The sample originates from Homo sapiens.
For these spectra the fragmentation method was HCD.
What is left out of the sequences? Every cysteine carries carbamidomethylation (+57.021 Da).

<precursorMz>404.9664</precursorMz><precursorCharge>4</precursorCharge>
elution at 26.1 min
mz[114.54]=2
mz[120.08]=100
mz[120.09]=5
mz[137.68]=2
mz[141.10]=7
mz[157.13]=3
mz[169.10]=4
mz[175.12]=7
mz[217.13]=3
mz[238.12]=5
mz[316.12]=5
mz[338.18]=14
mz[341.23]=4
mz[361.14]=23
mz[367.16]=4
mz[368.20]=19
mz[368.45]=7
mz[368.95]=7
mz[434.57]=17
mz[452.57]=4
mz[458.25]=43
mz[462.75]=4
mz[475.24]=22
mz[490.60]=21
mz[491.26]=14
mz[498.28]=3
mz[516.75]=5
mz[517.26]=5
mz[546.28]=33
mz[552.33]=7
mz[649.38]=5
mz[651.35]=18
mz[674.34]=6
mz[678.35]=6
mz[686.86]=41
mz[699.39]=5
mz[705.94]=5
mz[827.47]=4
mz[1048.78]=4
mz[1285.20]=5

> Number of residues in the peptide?
14 residues long.

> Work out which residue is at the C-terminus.
R = arginine.

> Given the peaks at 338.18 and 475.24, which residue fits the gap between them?
Difference 137.06, in line with histidine (H) (residue mass 137.06).

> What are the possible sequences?
FPALRPGGFQAHYR - confident, 99%

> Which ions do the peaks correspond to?
175.12 is y1 +R, 338.18 is y2 +Y, 475.24 is y3 +H, 238.12 is y3(2+), 546.28 is y4 +A, 674.34 is y5 +Q, 516.75 is y9(2+), 651.35 is y11(2+) +LR, 434.57 is y11(3+), 686.86 is y12(2+) +A, 458.25 is y12(3+), 490.60 is y13(3+) +P, 368.20 is y13(4+), 678.35 is y12-NH3(2+), 217.13 is a2, 141.10 is int(PA-CO), 169.10 is int(PA), 341.23 is int(ALR), 120.08 is F immonium, 368.45 is y13(4+) isotope, 517.26 is y9(2+) isotope